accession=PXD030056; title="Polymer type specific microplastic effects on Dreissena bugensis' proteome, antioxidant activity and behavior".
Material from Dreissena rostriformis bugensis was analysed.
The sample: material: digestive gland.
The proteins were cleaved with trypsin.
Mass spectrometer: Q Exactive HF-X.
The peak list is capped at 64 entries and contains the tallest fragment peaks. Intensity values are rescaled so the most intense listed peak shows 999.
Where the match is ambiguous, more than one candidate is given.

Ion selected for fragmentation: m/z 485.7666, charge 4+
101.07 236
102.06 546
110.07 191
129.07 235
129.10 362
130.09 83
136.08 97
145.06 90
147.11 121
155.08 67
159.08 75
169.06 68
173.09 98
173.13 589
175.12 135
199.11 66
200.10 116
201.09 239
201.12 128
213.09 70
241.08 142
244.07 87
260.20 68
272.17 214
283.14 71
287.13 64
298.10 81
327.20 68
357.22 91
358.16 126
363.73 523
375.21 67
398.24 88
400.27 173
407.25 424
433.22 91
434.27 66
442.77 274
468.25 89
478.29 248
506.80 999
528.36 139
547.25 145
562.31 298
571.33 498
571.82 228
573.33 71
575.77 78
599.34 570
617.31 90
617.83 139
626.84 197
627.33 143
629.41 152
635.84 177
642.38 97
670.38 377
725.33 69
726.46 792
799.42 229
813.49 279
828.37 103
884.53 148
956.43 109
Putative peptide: KLDEIAEEAAASP(+15.99)AKKPR, moderate
Assigned peaks: 506.80: y(10)^2+, 599.34: b(5), 102.06: immonium E, 571.33: y(11)^2+, 670.38: b(6), 562.31: y(11)-H2O^2+, 799.42: b(7), 272.17: y(2), 626.84: y(12)-H2O^2+, 635.84: y(12)^2+, 400.27: y(3), 627.33: y(12)-NH3^2+, 528.36: y(4), 175.12: y(1), 358.16: internal LDE, 642.38: a(6), 357.22: b(3), 468.25: b(4)-H2O